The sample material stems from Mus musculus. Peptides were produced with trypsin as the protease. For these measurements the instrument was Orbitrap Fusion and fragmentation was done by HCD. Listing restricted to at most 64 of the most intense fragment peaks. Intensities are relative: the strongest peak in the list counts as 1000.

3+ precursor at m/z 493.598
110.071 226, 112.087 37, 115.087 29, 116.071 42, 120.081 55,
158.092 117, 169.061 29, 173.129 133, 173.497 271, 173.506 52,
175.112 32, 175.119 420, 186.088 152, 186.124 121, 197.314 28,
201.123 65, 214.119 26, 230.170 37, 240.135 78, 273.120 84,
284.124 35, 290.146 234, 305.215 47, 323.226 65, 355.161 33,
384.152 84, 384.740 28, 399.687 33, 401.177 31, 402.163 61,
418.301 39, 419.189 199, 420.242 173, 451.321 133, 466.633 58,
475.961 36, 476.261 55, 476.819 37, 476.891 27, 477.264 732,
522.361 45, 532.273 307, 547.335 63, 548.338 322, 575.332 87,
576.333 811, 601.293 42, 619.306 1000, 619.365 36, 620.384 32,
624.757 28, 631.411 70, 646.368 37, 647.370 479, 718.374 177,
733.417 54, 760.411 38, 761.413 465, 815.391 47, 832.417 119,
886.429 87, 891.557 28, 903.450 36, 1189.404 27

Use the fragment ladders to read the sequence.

Converting the precursor at m/z 493.598 (3+) to neutral mass gives 1477.772 Da.

y ladder (C-terminus first), start = water + proton (19.018):
y1 175.119: +156.101 = R
y2 290.146: +115.027 = D
y3 419.189: +129.043 = E
y4 532.273: +113.084 = L/I
y5 619.306: +87.033 = S
y6 718.374: +99.068 = V
y7 832.417: +114.043 = N
y8 903.450: +71.033 = A
Final y -> MH+: 575.33 = a gap consistent with D + R, after taking off the terminal +304.21

From the N-terminus, the b series, with one proton (1.007) as its origin:
b1 420.242: +419.235 = D with the terminal +304.21
b2 477.264: +57.022 = G
b3 576.333: +99.069 = V
b4 647.370: +71.037 = A
b5 761.413: +114.043 = N

The peptide comes out as [TMTpro]-DGVANVSIEDR, calculated mass 1477.770 Da. The ladders do not distinguish L from I.

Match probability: 99%
Ion assignments: 112.087: imm(R-NH3) | 158.092: y1-NH3 | 173.129: int. SI-CO | 175.119: y1 | 186.088: int. AN | 186.124: int. NV-CO | 201.123: int. SI | 214.119: int. NV | 273.120: y2-NH3 | 290.146: y2 | 305.215: intact tag | 401.177: y3-H2O | 402.163: y3-NH3 | 419.189: y3 | 420.242: b1 | 477.264: b2 | 532.273: y4 | 548.338: a3 | 576.333: b3 | 601.293: y5-H2O | 619.306: y5 | 647.370: b4 | 718.374: y6 | 733.417: a5 | 761.413: b5 | 815.391: y7-NH3 | 832.417: y7 | 886.429: y8-NH3 | 903.450: y8